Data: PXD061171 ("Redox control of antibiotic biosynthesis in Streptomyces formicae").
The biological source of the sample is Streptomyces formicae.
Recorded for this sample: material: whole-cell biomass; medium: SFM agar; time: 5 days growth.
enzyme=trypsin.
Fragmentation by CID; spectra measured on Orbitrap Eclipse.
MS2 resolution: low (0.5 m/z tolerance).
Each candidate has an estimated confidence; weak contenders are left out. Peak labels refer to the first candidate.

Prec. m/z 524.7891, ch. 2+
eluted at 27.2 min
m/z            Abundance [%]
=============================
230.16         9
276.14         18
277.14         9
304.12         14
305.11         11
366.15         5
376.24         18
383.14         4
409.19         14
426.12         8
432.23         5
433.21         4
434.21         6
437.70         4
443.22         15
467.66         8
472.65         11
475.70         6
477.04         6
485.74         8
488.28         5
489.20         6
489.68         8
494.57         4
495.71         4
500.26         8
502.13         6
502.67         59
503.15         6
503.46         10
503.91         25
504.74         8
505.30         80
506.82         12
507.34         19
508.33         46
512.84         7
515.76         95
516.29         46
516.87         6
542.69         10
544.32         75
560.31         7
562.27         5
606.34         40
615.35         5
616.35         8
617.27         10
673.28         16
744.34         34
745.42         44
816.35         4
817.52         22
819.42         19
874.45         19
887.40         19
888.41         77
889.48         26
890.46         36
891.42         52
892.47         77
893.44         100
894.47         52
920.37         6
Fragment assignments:
- y4, 443.22
- y5, 544.32
- y6, 673.28
- b1, 376.24
- b2, 505.30
- b3, 606.34
- b5, 817.52
- b6, 874.45
- b2-NH3, 488.28
- p-H2O++, 515.76
Candidates, best first:
#1 (+304.21)-AETPNGR - high
Mods: a TMTpro tag on the N-terminus; Theoretical neutral mass: 1047.5634 Da; Precursor error: +0.3 ppm; Cleavages seen: 5 of 6; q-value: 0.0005; From protein: Putative secreted protein (KY5_6592c, A0A291QIJ2); Location: 308-314; Taxon: Streptomyces formicae